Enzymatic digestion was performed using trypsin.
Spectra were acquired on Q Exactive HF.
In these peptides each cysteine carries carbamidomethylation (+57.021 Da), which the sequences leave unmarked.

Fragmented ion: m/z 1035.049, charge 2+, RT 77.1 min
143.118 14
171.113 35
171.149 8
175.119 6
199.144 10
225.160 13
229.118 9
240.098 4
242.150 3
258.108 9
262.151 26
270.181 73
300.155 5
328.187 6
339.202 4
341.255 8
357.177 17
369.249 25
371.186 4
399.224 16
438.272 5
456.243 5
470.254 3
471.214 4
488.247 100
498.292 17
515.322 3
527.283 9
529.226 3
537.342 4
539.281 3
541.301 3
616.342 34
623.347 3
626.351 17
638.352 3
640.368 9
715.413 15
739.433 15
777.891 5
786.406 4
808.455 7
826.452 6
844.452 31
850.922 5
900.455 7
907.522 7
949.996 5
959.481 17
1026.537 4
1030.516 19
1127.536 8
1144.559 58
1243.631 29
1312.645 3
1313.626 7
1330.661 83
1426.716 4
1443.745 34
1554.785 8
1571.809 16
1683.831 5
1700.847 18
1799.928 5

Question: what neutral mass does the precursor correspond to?
By the relation M = (m/z − 1.00728) × 2, M is 2068.083 Da.

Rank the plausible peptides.
AVVVEQLSVNADEVKPESR (99%)

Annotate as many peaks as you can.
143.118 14 a2
171.113 35 b2
171.149 8 internal-VV-CO
175.119 6 y1
199.144 10 internal-VV
225.160 13 unknown
229.118 9 internal-VE
240.098 4 internal-EQ-H2O
242.150 3 internal-QL
258.108 9 internal-EQ
262.151 26 y2
270.181 73 b3
300.155 5 unknown
328.187 6 internal-VVE
339.202 4 unknown
341.255 8 a4
357.177 17 internal-VEQ
369.249 25 b4
371.186 4 unknown
399.224 16 unknown
438.272 5 unknown
456.243 5 internal-VVEQ
470.254 3 unknown
471.214 4 unknown
488.247 100 y4
498.292 17 b5
515.322 3 unknown
527.283 9 unknown
529.226 3 unknown
537.342 4 unknown
539.281 3 unknown
541.301 3 unknown
616.342 34 y5
623.347 3 unknown
626.351 17 b6
638.352 3 unknown
640.368 9 unknown
715.413 15 y6
739.433 15 b7
777.891 5 y14-NH3²⁺
786.406 4 y14²⁺
808.455 7 b8-H2O
826.452 6 unknown
844.452 31 y7
850.922 5 y15²⁺
900.455 7 y16²⁺
907.522 7 b9-H2O
949.996 5 y17²⁺
959.481 17 y8
1026.537 4 precursor-NH3²⁺
1030.516 19 y9
1127.536 8 y10-NH3
1144.559 58 y10
1243.631 29 y11
1312.645 3 y12-H2O
1313.626 7 y12-NH3
1330.661 83 y12
1426.716 4 y13-NH3
1443.745 34 y13
1554.785 8 y14-NH3
1571.809 16 y14
1683.831 5 y15-NH3
1700.847 18 y15
1799.928 5 y16

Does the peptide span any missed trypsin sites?
No, none.

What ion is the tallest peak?
m/z 488.247 corresponds to y4, i.e. the last 4 residues (PESR), charge 1+.

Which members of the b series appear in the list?
b2, b3, b4, b5, b6 and b7.

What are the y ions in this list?
y1, y2, y4, y5, y6, y7, y8, y9, y10, y11, y12, y13, y14, y15, y16 and y17.